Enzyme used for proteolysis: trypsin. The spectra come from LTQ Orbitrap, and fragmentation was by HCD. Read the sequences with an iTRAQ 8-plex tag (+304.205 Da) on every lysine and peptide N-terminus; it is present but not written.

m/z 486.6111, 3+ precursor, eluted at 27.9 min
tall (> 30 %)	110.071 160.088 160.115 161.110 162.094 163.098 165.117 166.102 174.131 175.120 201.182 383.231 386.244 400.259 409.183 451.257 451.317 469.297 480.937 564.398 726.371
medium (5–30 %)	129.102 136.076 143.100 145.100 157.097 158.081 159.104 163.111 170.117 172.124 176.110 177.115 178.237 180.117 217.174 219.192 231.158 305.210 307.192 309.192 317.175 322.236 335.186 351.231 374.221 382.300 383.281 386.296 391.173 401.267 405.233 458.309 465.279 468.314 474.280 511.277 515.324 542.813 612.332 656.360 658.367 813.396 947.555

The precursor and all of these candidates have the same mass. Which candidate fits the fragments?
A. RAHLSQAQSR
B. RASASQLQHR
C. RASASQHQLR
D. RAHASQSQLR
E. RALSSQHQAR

E fits best.

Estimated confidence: secure
Ions assigned: 175.120 = y1; 374.221 = y3; 511.277 = y4; 726.371 = y6; 813.396 = y7; 231.158 = b1²⁺; 947.555 = b6; 474.280 = b6²⁺; 542.813 = b7²⁺; 515.324 = b2-NH3; 465.279 = b6-H2O²⁺; 480.937 = p-NH3³⁺; 110.071 = imm. H